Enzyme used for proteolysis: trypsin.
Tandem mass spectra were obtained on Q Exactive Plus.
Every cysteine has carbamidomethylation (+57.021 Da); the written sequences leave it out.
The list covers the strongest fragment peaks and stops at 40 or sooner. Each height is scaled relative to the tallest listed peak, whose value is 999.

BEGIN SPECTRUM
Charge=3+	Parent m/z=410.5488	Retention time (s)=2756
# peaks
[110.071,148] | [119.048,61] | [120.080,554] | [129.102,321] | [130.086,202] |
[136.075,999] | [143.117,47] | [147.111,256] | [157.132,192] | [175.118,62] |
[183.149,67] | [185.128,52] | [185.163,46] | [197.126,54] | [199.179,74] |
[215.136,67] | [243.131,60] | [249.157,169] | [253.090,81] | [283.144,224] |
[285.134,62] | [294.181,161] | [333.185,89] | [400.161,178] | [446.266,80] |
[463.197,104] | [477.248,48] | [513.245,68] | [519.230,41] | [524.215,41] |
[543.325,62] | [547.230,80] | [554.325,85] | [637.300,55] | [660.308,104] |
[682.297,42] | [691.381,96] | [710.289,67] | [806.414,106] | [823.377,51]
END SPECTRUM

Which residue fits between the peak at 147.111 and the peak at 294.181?
The spacing comes out at 147.070. That corresponds to phenylalanine (F), residue mass 147.068.

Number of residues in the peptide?
A total of 9 residues.

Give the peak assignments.
  147.111 y1 +K
  294.181 y2 +F
  554.325 y4 +FI
  691.381 y5 +H
  806.414 y6 +D
  477.248 y7++ +F
  823.377 b6
  129.102 y1-H2O
  130.086 y1-NH3
  249.157 a2
  253.090 internal DH
  285.134 internal HF
  400.161 internal FDH
  513.245 internal DHFI
  110.071 immonium H
  120.080 immonium F
  136.075 immonium Y

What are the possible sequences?
IYFDHFIFK
Match confidence: 99%

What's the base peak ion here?
The peak at m/z 136.075 comes from immonium Y, that is, the immonium ion of tyrosine.

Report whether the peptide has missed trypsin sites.
None present.

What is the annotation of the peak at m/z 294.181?
That peak, m/z 294.181, is y2: the last 2 residues (FK), charge 1+.